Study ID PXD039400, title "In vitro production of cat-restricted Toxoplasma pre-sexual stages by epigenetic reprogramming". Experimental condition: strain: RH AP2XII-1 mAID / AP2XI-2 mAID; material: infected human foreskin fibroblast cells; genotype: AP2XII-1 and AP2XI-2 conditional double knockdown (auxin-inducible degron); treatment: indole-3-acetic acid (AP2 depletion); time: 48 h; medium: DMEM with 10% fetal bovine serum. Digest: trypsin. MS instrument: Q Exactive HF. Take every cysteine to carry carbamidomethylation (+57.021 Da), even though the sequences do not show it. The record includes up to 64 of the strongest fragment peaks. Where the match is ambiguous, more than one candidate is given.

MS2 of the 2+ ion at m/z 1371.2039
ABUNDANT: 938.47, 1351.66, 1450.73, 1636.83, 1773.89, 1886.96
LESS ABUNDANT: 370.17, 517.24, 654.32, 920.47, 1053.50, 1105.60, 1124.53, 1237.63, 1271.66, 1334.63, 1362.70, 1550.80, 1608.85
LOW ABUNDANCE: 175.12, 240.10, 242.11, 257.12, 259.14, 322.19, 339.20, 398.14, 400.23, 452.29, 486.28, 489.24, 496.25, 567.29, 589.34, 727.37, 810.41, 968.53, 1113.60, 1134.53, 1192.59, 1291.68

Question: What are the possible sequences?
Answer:
1. [Acetyl]-AQQFPIQLHSVVNLADQGVSASSFR (0.99)

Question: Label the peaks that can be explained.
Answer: 175.12 (y1), 242.11 (b2), 257.12 (internal QQ), 322.19 (y2), 339.20 (internal PIQ), 370.17 (b3), 452.29 (internal PIQL), 489.24 (a4), 496.25 (y4), 517.24 (b4), 567.29 (y5), 589.34 (internal PIQLH), 654.32 (y6), 727.37 (b6), 810.41 (y8), 920.47 (y9-H2O), 938.47 (y9), 968.53 (b8), 1053.50 (y10), 1105.60 (b9), 1124.53 (y11), 1192.59 (b10), 1237.63 (y12), 1291.68 (b11), 1334.63 (y13-NH3), 1351.66 (y13), 1362.70 (parent-NH3^2+), 1450.73 (y14), 1636.83 (y16), 1773.89 (y17), 1886.96 (y18)

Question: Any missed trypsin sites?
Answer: It has none.

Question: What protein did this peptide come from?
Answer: Clathrin heavy chain (BN1205_084360, B9PTE8, Toxoplasma gondii), residues 2 to 26.